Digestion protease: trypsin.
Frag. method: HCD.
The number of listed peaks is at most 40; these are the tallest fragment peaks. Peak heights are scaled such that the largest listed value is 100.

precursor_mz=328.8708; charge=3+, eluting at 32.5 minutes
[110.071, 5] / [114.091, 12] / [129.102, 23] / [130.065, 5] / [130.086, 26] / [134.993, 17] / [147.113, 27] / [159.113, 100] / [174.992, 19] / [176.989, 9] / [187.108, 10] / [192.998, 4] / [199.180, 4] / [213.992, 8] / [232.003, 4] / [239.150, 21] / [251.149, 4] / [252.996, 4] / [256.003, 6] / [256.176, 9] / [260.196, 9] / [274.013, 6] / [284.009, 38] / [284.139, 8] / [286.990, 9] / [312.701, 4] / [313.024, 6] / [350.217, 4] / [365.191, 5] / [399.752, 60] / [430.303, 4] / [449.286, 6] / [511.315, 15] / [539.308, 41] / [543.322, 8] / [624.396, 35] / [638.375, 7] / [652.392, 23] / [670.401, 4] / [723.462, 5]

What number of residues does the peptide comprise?
The peptide is 8 residues long.

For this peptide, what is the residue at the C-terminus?
K, lysine.

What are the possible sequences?
SVVRPWIK
Certainty: very strong

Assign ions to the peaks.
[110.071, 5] n/a / [114.091, 12] n/a / [129.102, 23] y1-H2O / [130.065, 5] n/a / [130.086, 26] y1-NH3 / [134.993, 17] n/a / [147.113, 27] y1 / [159.113, 100] a2 / [174.992, 19] n/a / [176.989, 9] n/a / [187.108, 10] b2 / [192.998, 4] n/a / [199.180, 4] n/a / [213.992, 8] n/a / [232.003, 4] n/a / [239.150, 21] n/a / [251.149, 4] n/a / [252.996, 4] n/a / [256.003, 6] n/a / [256.176, 9] internal-VR / [260.196, 9] y2 / [274.013, 6] n/a / [284.009, 38] n/a / [284.139, 8] internal-PW / [286.990, 9] n/a / [312.701, 4] n/a / [313.024, 6] n/a / [350.217, 4] y5++ / [365.191, 5] n/a / [399.752, 60] y6++ / [430.303, 4] n/a / [449.286, 6] y7++ / [511.315, 15] n/a / [539.308, 41] internal-VRPW / [543.322, 8] y4 / [624.396, 35] n/a / [638.375, 7] n/a / [652.392, 23] n/a / [670.401, 4] n/a / [723.462, 5] n/a

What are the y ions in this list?
y1, y2, y4, y5, y6 and y7.

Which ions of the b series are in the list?
b2.